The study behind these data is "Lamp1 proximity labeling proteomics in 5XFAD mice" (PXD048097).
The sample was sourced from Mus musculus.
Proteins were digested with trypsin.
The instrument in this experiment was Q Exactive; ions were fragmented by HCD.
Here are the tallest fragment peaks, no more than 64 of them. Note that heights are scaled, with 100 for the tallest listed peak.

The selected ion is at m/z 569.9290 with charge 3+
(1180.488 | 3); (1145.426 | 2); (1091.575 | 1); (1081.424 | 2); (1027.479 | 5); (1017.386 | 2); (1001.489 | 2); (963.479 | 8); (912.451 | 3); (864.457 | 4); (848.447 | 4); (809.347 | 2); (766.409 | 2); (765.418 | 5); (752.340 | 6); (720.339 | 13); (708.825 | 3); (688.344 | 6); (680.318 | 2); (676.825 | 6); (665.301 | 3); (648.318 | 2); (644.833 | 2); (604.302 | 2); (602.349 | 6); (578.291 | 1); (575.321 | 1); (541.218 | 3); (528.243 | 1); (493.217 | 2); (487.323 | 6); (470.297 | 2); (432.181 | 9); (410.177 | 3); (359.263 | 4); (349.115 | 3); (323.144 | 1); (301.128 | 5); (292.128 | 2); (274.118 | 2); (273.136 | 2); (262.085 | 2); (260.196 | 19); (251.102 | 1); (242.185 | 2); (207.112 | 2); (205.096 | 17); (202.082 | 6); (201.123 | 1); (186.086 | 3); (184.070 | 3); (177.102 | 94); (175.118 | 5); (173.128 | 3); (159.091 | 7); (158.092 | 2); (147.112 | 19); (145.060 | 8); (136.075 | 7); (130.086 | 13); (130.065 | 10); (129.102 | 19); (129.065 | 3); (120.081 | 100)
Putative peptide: GFSGGM(+15.99)KDM(+15.99)YDQVLK - 99%
Mods: oxidation on M6 and oxidation on M9
Calculated mass: 1706.7644 Da
Matched intensity: 81%
Cleavages seen: 12 of 14
Source protein: Acetyl-CoA carboxylase 1 (Acaca, Q5SWU9)
Fragment ions: 120.081: imm(F), 177.102: a2+, 147.112: y1+, 260.196: y2+, 129.102: y1-H2O+, 205.096: b2+, 720.339: y13-CH4SO++, 130.086: y1-NH3+, 963.479: y8-CH4SO+, 145.060: internal SG, 136.075: imm(Y), 676.825: y12-CH4SO++, 487.323: y4+, 752.340: y13++, 602.349: y5+, 202.082: internal SGG, 1027.479: y8+, 765.418: y6+, 848.447: y7-CH4SO+, 359.263: y3+, 708.825: y12++, 349.115: internal SGGM(+15.99), 184.070: internal SGG-H2O, 912.451: y7+, 262.085: internal GGM(+15.99), 470.297: y4-NH3+, 292.128: b3+, 648.318: y11-CH4SO++, 680.318: y11++, 242.185: y2-H2O+, 274.118: b3-H2O+, 578.291: y9++, 1091.575: y9-CH4SO+